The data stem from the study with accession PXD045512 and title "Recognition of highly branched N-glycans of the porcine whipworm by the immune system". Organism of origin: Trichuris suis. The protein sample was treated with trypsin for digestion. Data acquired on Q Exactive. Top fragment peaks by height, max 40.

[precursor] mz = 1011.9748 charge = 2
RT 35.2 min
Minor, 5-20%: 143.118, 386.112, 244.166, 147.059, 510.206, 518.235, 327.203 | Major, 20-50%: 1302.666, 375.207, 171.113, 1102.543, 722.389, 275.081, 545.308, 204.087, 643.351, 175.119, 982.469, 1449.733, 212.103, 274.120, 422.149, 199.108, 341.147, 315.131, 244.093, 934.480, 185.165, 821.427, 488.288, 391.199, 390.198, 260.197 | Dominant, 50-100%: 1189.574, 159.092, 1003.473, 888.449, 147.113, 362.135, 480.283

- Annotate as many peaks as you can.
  {"y1+": 147.113, "y2+": 260.197, "y4+": 480.283, "y5+": 643.351, "y8+": 888.449, "y9+": 1003.473, "y10+": 1102.543, "y11+": 1189.574, "y12+": 1302.666, "y13+": 1449.733, "b2+": 171.113, "a2+": 143.118, "EN internal": 244.093, "NC(+57.02) internal": 275.081, "AEN internal": 315.131, "NC(+57.02)F internal": 422.149}

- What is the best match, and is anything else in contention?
  VAENC(+57.02)FLSVDGSTYGYLK 99%

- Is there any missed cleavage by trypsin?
  The peptide contains none.

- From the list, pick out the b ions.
  b2.